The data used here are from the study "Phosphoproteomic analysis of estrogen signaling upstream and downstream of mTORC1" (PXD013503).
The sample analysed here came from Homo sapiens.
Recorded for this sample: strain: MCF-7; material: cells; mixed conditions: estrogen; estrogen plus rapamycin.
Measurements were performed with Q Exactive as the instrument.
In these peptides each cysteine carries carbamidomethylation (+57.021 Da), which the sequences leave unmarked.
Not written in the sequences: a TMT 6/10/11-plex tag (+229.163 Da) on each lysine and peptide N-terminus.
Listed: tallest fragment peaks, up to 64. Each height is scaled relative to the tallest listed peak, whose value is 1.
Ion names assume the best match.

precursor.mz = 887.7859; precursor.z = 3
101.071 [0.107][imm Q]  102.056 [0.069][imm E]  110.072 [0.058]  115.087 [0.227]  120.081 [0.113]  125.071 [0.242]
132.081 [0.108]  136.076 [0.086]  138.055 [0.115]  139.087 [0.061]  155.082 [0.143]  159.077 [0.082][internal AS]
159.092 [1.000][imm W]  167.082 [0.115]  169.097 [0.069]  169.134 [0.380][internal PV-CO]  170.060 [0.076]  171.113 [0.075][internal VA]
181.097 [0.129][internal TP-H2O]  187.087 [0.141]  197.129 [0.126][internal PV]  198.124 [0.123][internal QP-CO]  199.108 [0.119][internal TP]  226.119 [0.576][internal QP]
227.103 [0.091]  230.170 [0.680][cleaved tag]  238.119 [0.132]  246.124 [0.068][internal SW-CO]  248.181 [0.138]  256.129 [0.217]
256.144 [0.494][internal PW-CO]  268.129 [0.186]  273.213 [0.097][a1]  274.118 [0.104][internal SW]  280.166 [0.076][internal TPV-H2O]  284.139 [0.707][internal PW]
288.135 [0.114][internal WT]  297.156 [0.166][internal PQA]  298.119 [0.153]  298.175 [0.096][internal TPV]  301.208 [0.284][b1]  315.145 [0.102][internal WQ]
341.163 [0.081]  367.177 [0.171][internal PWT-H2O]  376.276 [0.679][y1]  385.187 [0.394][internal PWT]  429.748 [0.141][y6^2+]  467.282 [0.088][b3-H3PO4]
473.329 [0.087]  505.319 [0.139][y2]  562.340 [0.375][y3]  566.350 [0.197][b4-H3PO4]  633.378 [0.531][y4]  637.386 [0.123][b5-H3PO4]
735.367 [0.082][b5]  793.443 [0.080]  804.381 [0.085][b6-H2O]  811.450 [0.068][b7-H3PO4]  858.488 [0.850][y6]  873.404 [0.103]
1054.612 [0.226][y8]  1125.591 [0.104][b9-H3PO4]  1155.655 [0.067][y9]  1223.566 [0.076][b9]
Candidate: APS[Phospho]VASSWQPWTPVPQAGEK
Posterior probability: 98%
Modified residues: phosphorylation on S3 | Error: -1.8 ppm | Bond coverage: 10 of 19 | Protein match: Pleckstrin homology domain-containing family A member 2 (PLEKHA2, Q9HB19) | Position in protein: 347-366 | Species: Homo sapiens | Measured neutral mass: 2660.336 Da